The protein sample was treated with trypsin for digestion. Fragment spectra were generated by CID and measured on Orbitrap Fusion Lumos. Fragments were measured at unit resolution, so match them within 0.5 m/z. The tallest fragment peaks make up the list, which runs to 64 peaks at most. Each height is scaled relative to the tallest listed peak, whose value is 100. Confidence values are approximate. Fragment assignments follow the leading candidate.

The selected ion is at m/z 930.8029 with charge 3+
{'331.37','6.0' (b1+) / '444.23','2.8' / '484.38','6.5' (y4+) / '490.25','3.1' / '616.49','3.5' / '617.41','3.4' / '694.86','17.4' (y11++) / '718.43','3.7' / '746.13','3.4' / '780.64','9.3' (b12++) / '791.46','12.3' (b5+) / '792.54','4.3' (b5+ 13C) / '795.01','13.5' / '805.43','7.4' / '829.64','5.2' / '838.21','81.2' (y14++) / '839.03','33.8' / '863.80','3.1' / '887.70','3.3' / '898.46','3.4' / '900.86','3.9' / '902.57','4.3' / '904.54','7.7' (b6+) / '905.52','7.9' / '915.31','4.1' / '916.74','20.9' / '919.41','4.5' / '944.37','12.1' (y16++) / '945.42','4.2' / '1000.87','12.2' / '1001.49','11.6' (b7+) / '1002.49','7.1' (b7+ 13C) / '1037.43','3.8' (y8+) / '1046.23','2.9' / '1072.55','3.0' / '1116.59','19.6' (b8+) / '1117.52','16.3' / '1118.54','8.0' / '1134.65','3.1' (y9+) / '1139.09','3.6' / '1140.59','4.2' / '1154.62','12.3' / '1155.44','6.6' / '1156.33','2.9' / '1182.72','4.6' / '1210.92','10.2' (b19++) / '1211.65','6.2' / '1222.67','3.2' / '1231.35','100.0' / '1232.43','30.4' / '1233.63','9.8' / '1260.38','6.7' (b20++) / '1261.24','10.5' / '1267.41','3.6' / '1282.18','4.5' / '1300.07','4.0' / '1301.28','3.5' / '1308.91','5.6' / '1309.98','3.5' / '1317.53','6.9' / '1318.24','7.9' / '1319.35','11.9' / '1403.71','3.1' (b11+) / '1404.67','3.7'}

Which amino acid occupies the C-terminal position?
Arginine [R].

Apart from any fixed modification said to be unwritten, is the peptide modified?
Yes, namely a TMT 6/10/11-plex tag on the N-terminus and carbamidomethylation on C17.

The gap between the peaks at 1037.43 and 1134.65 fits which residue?
Taking the difference yields 97.22, in agreement with proline (P), residue mass 97.05.

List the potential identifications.
[TMT6plex]-TPSFELPDASERPPTYC[Carbamidomethyl]ELVPR 0.99